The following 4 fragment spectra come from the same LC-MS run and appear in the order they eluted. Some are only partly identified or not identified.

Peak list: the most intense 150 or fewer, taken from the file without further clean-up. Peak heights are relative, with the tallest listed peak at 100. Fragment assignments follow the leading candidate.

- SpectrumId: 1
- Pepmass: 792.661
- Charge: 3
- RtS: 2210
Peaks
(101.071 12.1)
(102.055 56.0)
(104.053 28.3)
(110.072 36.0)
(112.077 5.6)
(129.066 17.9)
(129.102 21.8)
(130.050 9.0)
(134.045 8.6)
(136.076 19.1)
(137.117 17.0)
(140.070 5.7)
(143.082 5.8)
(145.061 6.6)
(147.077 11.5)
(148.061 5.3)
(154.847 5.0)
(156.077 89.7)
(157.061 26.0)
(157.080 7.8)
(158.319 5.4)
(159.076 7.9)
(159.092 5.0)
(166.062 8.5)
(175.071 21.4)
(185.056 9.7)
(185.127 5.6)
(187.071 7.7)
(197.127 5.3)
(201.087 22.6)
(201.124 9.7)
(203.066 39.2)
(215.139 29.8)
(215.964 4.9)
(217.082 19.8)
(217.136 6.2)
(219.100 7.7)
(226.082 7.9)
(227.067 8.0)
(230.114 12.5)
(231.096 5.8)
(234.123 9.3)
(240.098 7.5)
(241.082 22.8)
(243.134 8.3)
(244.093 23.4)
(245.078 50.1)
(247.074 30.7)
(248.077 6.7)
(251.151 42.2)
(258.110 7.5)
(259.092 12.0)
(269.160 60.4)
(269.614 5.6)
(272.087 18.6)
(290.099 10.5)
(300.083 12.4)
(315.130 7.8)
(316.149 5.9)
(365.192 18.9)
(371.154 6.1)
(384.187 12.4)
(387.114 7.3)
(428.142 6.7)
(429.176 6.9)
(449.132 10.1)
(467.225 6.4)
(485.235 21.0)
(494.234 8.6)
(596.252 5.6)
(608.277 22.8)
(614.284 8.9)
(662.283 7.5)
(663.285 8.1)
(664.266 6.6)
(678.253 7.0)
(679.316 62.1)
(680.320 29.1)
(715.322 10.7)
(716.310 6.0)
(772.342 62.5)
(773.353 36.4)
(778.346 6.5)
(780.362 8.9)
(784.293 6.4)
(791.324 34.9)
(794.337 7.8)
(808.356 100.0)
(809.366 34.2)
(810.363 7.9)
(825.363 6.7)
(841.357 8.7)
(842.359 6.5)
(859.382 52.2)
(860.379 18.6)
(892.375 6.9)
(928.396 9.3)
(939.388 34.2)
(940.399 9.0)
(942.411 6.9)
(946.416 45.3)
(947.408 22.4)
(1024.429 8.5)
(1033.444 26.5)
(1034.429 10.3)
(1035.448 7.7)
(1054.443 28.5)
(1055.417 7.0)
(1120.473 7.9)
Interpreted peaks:
Imm-E 102.06
Imm-M 104.05
Imm-H 110.07
int(SG) 145.06
int(SS-CO) 147.08
y1 156.08
int(SS-H2O) 157.06
y1 isotope 157.08
int(GT) 159.08
int(SS) 175.07
int(DS-H2O) 185.06
int(AE) 201.09
int(DS) 203.07
int(TD) 217.08
int(NE-H2O) 226.08
int(TE) 231.10
int(NE) 244.09
int(MD) 247.07
int(MD) isotope 248.08
b2 251.15
y2 269.16
int(SDS-H2O) 272.09
int(SDS) 290.10
int(ENA) 315.13
b3 365.19
y3 384.19
int(NENA) 429.18
int(MDSD) 449.13
y4-H2O 467.23
y4 485.24
b4 494.23
b5 608.28
y5 614.28
b6-NH3 662.28
b6 679.32
b6 isotope 680.32
y6 715.32
y7 772.34
a7 780.36
b7 808.36
b7 isotope 809.37
b7 2nd isotope 810.36
y8-H2O 841.36
y8-H2O isotope 842.36
y8 859.38
y8 isotope 860.38
y9-H2O 928.40
b8 939.39
b8 isotope 940.40
y9 946.42
y10 1033.44
y11 1120.47
Proposed peptides:
* LHNENAEMDSDSSSSGTETDLH 99%

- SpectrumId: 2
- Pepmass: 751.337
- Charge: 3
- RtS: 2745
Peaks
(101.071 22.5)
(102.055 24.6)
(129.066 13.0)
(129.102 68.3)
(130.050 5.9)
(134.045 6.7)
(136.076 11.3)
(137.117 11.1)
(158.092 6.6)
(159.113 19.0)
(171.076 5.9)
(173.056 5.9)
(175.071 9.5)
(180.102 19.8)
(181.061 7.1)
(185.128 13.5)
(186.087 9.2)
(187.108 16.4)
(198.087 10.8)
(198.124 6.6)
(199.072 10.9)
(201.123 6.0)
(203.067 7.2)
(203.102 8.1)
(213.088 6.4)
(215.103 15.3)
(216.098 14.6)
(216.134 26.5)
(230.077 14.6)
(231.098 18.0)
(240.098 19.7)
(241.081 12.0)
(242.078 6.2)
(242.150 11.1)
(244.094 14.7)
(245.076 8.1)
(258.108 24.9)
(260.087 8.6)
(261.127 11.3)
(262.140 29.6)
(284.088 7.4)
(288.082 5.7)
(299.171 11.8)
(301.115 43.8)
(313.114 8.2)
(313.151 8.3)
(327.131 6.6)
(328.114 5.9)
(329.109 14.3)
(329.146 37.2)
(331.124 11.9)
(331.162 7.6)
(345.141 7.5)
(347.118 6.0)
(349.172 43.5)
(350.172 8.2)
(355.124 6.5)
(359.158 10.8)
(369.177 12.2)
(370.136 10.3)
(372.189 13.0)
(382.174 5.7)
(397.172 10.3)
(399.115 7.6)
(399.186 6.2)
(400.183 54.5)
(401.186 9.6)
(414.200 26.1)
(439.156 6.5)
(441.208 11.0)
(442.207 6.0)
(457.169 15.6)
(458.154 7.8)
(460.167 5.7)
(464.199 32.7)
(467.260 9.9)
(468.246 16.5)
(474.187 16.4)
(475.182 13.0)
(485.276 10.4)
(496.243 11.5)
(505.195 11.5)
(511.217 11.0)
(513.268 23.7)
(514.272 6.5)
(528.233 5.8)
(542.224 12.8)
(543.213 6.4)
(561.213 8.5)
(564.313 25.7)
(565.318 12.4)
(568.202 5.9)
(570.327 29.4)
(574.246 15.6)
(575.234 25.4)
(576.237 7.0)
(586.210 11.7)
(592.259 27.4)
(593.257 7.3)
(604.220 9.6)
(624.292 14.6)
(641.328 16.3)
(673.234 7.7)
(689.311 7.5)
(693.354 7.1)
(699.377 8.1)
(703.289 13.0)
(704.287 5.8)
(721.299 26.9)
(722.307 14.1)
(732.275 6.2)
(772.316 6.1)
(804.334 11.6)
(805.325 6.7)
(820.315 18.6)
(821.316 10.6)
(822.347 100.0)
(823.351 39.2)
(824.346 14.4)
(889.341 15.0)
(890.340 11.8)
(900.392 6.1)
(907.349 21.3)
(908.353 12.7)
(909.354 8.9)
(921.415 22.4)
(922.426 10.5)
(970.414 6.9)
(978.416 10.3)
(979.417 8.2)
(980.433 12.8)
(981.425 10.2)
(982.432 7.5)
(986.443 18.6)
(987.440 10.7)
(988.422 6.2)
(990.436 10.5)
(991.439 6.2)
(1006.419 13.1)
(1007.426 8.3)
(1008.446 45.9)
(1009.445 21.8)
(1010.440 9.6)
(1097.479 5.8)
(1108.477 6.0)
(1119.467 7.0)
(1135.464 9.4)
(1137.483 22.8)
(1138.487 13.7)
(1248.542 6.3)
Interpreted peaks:
Imm-Q 101.07
Imm-E 102.06
y1 134.05
a2 187.11
b2 215.10
int(SGN[+0.9840]-H2O) 242.08
int(SGN[+0.9840]) 260.09
y2 262.14
int(NAL) 299.17
int(DNA) 301.12
int(N[+0.9840]SQ-H2O) 313.11
int(SQE-H2O) 327.13
b3 329.15
int(N[+0.9840]SQ) 331.12
y3-H2O 331.16
int(SQE) 345.14
int(SGN[+0.9840]S) 347.12
y3 349.17
y3 isotope 350.17
int(TEQ) 359.16
a4 372.19
b4-H2O 382.17
b4 400.18
b4 isotope 401.19
int(DNAL) 414.20
int(N[+0.9840]SQE) 460.17
y4 464.20
b5-NH3 496.24
b5 513.27
b5 isotope 514.27
y5-H2O 574.25
y5-NH3 575.23
y5-NH3 isotope 576.24
y5 592.26
y5 isotope 593.26
b6-NH3 624.29
b6 641.33
y6-H2O 703.29
y6-H2O isotope 704.29
y6 721.30
y6 isotope 722.31
y7-H2O 804.33
y7-NH3 805.33
y7 822.35
y7 isotope 823.35
y8 921.42
y8 isotope 922.43
b10-NH3 970.41
y9-H2O 990.44
y9-H2O isotope 991.44
y9 1008.45
y9 isotope 1009.45
b11-H2O 1097.48
y10 1137.48
y10 isotope 1138.49
Proposed peptides:
* VDNALQSGN[+0.9840]SQESVTEQDSKD 60%
* VDNALQSGNSQ[+0.9840]ESVTEQDSKD 15%
* VDNALQSGNSQESVTEQDSKD as its M+1 isotope 15%
* VDNALQ[+0.9840]SGNSQESVTEQDSKD 5%

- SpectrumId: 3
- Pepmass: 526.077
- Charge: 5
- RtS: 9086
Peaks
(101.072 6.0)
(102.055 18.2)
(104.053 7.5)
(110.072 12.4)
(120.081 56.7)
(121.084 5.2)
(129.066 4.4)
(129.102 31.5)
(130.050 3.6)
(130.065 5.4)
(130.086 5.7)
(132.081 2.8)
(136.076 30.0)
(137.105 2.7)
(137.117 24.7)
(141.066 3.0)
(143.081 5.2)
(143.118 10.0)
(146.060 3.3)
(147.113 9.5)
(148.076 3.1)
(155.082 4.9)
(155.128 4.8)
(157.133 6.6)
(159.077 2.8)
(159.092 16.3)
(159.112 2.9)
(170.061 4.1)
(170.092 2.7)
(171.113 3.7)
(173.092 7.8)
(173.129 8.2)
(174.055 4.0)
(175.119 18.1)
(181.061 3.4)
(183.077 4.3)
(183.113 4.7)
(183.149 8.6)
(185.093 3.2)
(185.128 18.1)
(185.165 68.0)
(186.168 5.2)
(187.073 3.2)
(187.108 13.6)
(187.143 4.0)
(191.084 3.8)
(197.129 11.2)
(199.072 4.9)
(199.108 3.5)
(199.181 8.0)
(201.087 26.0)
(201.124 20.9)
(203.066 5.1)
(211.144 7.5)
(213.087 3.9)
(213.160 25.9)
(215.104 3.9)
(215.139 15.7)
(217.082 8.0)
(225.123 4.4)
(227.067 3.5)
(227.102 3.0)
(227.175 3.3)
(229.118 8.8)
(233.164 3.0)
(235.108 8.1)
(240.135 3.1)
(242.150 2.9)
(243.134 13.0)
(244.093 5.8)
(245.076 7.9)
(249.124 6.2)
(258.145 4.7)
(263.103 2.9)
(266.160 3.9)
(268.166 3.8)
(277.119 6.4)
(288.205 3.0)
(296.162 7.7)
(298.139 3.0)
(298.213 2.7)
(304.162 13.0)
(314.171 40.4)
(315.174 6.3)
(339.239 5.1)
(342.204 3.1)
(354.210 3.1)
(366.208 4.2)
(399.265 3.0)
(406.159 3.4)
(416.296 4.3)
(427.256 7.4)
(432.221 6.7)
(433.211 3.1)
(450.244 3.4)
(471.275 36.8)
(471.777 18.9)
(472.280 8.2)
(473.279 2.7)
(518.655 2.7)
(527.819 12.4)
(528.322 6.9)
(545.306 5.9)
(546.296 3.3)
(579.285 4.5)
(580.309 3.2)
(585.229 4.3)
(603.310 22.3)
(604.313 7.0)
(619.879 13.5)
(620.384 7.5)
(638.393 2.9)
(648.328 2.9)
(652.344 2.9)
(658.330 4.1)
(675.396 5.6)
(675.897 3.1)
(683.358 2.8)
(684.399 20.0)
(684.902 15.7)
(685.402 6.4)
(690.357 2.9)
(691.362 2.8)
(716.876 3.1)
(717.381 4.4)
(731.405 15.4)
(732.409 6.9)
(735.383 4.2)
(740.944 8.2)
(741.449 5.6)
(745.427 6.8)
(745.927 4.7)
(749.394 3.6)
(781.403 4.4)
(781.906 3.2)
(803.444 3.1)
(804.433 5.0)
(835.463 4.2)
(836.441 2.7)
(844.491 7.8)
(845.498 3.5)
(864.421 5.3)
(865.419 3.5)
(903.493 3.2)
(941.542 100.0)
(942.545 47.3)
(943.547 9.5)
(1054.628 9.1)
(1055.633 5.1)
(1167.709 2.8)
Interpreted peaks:
Imm-E 102.06
Imm-M 104.05
Imm-H 110.07
Imm-F 120.08
Imm-F isotope 121.08
y1 175.12
b2 249.12
int(LEA-H2O) 296.16
int(ALL) 298.21
y2 304.16
int(LEA) 314.17
int(LEA) isotope 315.17
int(PLK) 339.24
int(VLE) 342.20
y6++ 366.21
int(LEAL) 427.26
y8++ 471.28
y8++ isotope 471.78
y8++ 2nd isotope 472.28
y9++ 527.82
y9++ isotope 528.32
y5 603.31
y5 isotope 604.31
y11++ 619.88
y11++ isotope 620.38
int(PLKGLE) 638.39
y12-H2O++ 675.40
y12-H2O++ isotope 675.90
y12++ 684.40
y12++ isotope 684.90
y12++ 2nd isotope 685.40
y6 731.41
y6 isotope 732.41
y13++ 740.94
y13++ isotope 741.45
y7 844.49
y7 isotope 845.50
y8 941.54
y8 isotope 942.55
y8 2nd isotope 943.55
y9 1054.63
y9 isotope 1055.63
y10 1167.71
Proposed peptides:
* FTDM[+15.9949]EHNRVLEALLPLKGLEER 90%

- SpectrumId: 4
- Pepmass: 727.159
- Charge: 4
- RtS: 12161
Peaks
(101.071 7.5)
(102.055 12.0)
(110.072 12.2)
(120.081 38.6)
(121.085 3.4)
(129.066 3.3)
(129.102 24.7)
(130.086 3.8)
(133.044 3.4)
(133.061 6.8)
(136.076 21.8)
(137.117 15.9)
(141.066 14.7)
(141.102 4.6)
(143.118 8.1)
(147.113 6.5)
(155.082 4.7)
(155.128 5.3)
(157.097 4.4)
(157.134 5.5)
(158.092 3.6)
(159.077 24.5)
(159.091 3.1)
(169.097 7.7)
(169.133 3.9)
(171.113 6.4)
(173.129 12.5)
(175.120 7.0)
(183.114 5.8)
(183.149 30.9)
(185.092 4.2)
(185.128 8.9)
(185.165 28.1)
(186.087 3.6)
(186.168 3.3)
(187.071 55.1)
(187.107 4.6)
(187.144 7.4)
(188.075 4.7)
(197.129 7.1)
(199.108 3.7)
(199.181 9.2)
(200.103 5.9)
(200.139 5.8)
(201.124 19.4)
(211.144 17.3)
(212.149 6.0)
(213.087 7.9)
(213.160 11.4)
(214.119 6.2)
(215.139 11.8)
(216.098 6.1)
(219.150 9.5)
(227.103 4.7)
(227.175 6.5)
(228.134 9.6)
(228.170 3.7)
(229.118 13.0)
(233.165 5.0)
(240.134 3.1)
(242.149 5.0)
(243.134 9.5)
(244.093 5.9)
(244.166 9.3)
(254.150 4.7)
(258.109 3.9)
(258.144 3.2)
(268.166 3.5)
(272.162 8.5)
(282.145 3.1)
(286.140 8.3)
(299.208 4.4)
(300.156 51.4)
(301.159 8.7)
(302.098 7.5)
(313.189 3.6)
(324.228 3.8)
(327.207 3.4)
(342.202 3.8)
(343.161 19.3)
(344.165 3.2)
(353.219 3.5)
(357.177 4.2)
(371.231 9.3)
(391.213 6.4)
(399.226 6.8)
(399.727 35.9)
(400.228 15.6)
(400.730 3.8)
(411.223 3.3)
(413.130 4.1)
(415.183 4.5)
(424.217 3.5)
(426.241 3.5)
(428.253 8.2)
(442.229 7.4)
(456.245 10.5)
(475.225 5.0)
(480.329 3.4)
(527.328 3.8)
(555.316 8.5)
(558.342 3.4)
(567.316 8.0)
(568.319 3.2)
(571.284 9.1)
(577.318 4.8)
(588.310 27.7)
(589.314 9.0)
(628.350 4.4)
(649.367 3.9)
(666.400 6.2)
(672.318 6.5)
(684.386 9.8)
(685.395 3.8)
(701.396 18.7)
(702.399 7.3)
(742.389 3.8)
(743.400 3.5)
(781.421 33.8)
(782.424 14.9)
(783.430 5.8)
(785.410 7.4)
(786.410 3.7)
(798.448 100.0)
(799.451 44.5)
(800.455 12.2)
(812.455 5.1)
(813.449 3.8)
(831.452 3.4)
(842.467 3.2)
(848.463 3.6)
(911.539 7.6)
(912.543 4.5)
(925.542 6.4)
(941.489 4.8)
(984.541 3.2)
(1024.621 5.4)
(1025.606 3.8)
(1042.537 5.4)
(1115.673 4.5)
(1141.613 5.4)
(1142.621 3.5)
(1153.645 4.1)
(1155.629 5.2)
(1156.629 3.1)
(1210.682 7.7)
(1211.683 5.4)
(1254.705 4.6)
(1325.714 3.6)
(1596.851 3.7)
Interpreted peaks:
Imm-E 102.06
int(VG-CO) 129.10
y1 133.06
int(GL-CO) 143.12
int(VG) 157.10
a2 159.08
int(GL) 171.11
int(LP-CO) 183.15
int(LV-CO) 185.17
int(LV-CO) isotope 186.17
b2 187.07
b2 isotope 188.08
int(LL-CO) 199.18
int(LD-CO) 201.12
int(LP) 211.14
int(LP) isotope 212.15
int(LV) 213.16
int(VGG) 214.12
int(EL-CO) 215.14
int(LL) 227.18
int(GGL) 228.13
int(VK) 228.17
int(LD) 229.12
int(KE-H2O) 240.13
int(EL) 243.13
y2-H2O 244.09
int(KE) 258.14
a3 272.16
b3-H2O 282.15
int(GLD) 286.14
b3 300.16
b3 isotope 301.16
y3-NH3 302.10
int(LLP) 324.23
int(ELV) 342.20
int(GGLD) 343.16
int(GGLD) isotope 344.17
a4 371.23
y7-NH3++ 391.21
b4 399.23
y7++ 399.73
y7++ isotope 400.23
y7++ 2nd isotope 400.73
int(N[+0.9840]GEL) 415.18
a5 428.25
b5 456.25
y4 475.23
int(PILR) 480.33
y5-NH3 571.28
y5 588.31
y5 isotope 589.31
y6 701.40
y6 isotope 702.40
y7-NH3 781.42
y7-NH3 isotope 782.42
y7-NH3 2nd isotope 783.43
y7 798.45
y7 isotope 799.45
y7 2nd isotope 800.46
b16++ 848.46
y8 911.54
y8 isotope 912.54
b18++ 941.49
y9 1024.62
y10 1153.65
b12 1210.68
b12 isotope 1211.68
y12 1325.71
Proposed peptides:
* GELVGGLDIVKELKEN[+0.9840]GELLPILRGEN 90%
* GELVGGLDIVKELKENGELLPILRGEN as its M+1 isotope 10%
A deamidated peptide is hard to tell from a heavier isotope of the unmodified one.

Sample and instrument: Sample organism: Homo sapiens. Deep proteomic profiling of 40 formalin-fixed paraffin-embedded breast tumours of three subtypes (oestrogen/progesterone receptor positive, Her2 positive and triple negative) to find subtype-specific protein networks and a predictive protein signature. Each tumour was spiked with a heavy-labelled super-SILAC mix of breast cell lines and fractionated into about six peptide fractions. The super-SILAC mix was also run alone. Sample conditions: material: breast tumour tissue (FFPE) spiked with super-SILAC mix. Fragmentation was done with HCD.